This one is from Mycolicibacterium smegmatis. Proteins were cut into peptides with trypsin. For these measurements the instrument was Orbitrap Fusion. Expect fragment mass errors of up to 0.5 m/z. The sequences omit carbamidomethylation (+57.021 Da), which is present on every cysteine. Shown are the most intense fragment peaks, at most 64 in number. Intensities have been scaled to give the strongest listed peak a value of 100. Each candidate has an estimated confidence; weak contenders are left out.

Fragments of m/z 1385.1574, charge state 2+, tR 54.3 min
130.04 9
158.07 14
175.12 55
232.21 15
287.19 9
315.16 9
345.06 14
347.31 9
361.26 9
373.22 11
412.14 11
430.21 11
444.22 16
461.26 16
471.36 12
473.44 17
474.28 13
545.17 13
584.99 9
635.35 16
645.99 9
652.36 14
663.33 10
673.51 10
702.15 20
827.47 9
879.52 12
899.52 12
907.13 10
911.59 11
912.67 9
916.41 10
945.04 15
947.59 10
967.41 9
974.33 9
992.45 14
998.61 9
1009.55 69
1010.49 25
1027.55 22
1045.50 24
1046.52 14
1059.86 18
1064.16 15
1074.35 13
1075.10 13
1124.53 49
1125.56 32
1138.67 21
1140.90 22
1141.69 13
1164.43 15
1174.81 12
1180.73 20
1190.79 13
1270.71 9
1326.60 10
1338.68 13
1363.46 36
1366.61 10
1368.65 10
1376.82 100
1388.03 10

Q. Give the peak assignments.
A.
m/z 175.12: y1
m/z 361.26: y3
m/z 652.36: y5
m/z 879.52: y7
m/z 373.22: b3
m/z 474.28: b4
m/z 1009.55: b9
m/z 1124.53: b10
m/z 1366.61: b12
m/z 287.19: y2-NH3
m/z 635.35: y5-NH3
m/z 992.45: b9-NH3
m/z 1010.49: b9 isotope
m/z 1125.56: b10 isotope

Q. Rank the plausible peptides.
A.
- RSETFTTADDNQPSVQIQVYQGER (confident)

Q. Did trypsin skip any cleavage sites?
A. Uncut after R1; total 1.

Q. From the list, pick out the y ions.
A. y1, y3, y5 and y7.

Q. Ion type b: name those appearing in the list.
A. b3, b4, b9, b10 and b12.